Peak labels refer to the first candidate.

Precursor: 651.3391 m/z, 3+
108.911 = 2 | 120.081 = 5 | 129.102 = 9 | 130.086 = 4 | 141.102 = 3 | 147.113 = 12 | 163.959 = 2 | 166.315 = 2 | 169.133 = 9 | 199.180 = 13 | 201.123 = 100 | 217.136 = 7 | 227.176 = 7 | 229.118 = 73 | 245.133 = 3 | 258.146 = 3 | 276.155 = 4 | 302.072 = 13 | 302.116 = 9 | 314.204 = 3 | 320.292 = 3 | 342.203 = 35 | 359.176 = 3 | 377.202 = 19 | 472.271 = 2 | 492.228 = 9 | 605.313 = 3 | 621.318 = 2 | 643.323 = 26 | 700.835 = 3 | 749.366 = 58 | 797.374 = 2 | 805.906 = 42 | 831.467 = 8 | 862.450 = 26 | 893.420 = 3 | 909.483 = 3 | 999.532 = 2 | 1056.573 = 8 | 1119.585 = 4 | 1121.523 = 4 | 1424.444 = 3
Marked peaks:
120.081 → imm F
129.102 → y1-H2O
130.086 → y1-NH3
147.113 → y1
199.180 → int LI-CO
201.123 → a2
227.176 → int LI
229.118 → b2
258.146 → y2-H2O
276.155 → y2
314.204 → a3
342.203 → b3
377.202 → y3
492.228 → y4
605.313 → y5
643.323 → y10++
700.835 → y11++
749.366 → y12++
805.906 → y13++
862.450 → y14++
Match: DLILPDFRDYVIDTEK 0.99
PTMs: none
Molecular formula: C89H138N20O29
Explained intensity: 83%
Bonds covered: 10 of 15
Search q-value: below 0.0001
Protein: Probable phosphoketolase (BSQ49_05445, A0A3Q8CC37)
Position in protein: 371-386
Taxon: Liquorilactobacillus hordei

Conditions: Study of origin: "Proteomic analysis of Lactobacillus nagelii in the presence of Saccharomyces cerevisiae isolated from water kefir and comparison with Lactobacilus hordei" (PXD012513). Recorded for this sample: organism: Liquorilactobacillus hordei; strain: TMW 1.1822; material: whole culture cells; treatment: none (single culture); time: 10 hour; medium: water kefir medium. The digest was prepared with trypsin. MS/MS on Q Exactive HF, fragmentation by HCD.